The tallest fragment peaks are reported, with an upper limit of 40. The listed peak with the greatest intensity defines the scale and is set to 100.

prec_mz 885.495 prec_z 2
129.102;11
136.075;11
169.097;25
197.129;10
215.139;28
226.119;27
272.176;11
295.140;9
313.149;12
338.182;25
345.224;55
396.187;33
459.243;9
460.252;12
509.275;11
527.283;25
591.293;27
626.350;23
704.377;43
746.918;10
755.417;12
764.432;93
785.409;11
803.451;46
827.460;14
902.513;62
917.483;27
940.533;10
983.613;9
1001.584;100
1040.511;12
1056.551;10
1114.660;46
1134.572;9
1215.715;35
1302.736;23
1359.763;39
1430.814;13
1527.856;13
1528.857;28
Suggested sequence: ELPAGSTIVVVLMDGIR (confident)
Mods: none
Elemental formula: C78H136N20O24S
Cleavages seen: 13 of 16
Source protein: Cystathionine beta-synthase cbs-1 (cbs-1, G5EFH8)
Species: Caenorhabditis elegans
Neutral mass: 1768.975 Da
Order not fixed by the main ion series: E1-L2, G15-R17
Matched peaks: 169.097 -> internal PA, 215.139 -> a2, 226.119 -> internal PAG, 313.149 -> internal PAGS, 345.224 -> y3, 460.252 -> y4, 527.283 -> internal PAGSTI, 591.293 -> y5, 704.377 -> y6, 764.432 -> y15^2+, 803.451 -> y7, 902.513 -> y8, 1001.584 -> y9, 1114.660 -> y10, 1215.715 -> y11, 1302.736 -> y12, 1359.763 -> y13, 1430.814 -> y14, 1527.856 -> y15

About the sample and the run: Material from Caenorhabditis elegans was analysed. The sample: material: whole worms; extract: tryptic digest of worm lysate. The sample was digested using trypsin. Measurements were performed with Q Exactive as the instrument.